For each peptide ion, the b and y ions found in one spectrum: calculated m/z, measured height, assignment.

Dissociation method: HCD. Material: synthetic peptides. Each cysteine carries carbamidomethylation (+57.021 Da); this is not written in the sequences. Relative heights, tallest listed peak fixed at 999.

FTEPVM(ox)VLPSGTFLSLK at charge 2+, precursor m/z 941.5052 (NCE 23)
147.1128	10	y1
249.1234	20	b2
347.2289	40	y3
378.1660	30	b3
574.2871	50	b5
654.8652	10	y12^2
721.3225	40	b6
752.9258	999	y14^2
817.4471	190	y15^2
820.3909	110	b7
867.9709	20	y16^2
933.4750	200	b8
949.5353	589	y9
1062.6194	200	y10
1161.6877	80	y11
1308.7231	60	y12
1504.8444	70	y14

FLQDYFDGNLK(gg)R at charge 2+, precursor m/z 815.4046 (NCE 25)
175.1190	250	y1
261.1598	280	b2
389.2183	230	b3
417.2568	80	y2
504.2453	310	b4
530.3409	90	y3
667.3086	190	b5
685.3284	539	y10^2
701.4053	519	y5
741.8704	190	y11^2
816.4323	589	y6
929.4039	60	b7
963.5007	999	y7
1126.5640	519	y8
1241.5909	779	y9
1369.6495	340	y10

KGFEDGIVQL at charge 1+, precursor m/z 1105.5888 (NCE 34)
186.1237	30	b2
260.1605	80	y2
333.1921	120	b3
359.2289	50	y3
462.2347	300	b4
577.2617	659	b5
634.2831	220	b6
747.3672	999	b7
773.4039	20	y7
846.4356	639	b8
974.4942	230	b9